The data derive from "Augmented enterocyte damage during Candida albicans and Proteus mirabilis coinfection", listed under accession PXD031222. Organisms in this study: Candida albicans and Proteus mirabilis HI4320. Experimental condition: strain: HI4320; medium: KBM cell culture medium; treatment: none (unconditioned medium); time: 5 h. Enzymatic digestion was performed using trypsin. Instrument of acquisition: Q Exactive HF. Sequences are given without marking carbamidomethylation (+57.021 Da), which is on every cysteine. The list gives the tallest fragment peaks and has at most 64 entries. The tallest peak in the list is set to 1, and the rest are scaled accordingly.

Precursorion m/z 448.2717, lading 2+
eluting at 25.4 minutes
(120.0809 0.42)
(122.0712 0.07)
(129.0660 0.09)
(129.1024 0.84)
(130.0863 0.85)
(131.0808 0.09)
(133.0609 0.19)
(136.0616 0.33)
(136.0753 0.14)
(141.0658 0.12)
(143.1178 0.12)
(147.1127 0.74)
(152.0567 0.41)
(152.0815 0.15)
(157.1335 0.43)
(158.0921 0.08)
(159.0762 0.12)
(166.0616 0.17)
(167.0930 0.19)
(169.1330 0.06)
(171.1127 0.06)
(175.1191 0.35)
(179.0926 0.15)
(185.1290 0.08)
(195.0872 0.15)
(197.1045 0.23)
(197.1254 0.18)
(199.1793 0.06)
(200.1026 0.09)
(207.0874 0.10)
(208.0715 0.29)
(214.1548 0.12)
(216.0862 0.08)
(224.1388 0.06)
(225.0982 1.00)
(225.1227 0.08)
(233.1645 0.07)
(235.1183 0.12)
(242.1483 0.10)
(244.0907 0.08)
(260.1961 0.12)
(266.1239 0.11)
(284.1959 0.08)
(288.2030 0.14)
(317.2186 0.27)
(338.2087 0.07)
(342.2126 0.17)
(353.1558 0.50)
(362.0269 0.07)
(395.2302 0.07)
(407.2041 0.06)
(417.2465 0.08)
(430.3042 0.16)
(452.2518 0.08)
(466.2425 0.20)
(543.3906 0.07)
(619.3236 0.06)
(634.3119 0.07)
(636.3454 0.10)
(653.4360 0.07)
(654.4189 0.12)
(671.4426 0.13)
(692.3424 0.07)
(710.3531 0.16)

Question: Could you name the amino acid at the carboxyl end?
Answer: Lysine [K].

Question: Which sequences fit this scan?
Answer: SHQLIGIK
ID confidence: firm

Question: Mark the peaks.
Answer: 225.0982 [b2], 130.0863 [y1-NH3], 129.1024 [y1-H2O], 147.1127 [y1], 353.1558 [b3], 317.2186 [y3], 197.1045 [a2], 466.2425 [b4], 430.3042 [y4], 671.4426 [y6], 654.4189 [y6-NH3], 260.1961 [y2], 207.0874 [b2-H2O], 636.3454 [b6], 284.1959 [int. LIG], 543.3906 [y5], 619.3236 [b6-NH3]

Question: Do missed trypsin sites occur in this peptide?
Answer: Zero missed sites.

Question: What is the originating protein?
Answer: Membrane protein (PMI2171, B4F1N9, Proteus mirabilis), residues 91 to 98.

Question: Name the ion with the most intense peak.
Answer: Ion: b2. m/z: 225.0982. Corresponds to the first 2 residues (SH), charge 1+.

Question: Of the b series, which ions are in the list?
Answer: b2, b3, b4 and b6.